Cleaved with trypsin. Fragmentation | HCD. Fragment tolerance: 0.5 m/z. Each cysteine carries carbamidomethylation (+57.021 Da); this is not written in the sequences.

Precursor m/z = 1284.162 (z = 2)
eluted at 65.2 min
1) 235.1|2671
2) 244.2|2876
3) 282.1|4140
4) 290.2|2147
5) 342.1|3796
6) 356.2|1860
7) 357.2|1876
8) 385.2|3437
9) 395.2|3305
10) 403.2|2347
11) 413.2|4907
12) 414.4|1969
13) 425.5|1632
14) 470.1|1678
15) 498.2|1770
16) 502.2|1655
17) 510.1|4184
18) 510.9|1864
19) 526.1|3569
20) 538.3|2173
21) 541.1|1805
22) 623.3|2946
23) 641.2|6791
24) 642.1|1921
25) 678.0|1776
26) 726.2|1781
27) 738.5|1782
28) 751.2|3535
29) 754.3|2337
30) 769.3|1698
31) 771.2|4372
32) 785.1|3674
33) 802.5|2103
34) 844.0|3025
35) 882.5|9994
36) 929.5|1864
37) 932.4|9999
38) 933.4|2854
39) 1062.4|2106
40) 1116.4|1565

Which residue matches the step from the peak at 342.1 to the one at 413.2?
The gap equals 71.1 and corresponds to alanine (A), which has a residue mass of 71.0.

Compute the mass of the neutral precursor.
2566.309 Da, i.e. (m/z − 1.00728) × 2.

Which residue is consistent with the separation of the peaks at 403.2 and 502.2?
A residue mass of 99.1, that of valine (V), matches the observed gap of 99.0.

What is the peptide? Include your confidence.
  MPIALDLQPHFVASDFPWVIDR	0.99

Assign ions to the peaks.
y7 at 932.4, b8 at 882.5, b6 at 641.2, b4 at 413.2, b3 at 342.1, y6 at 785.1, b5 at 526.1, a4 or y3-H2O at 385.2, b4-H2O at 395.2, b6-H2O at 623.3, y7 isotope at 933.4, y3 at 403.2, b7 at 754.3, y2 at 290.2, b6 isotope at 642.1, a7 or y12++ at 726.2, a5 at 498.2, y4 at 502.2, b10 or y9-H2O at 1116.4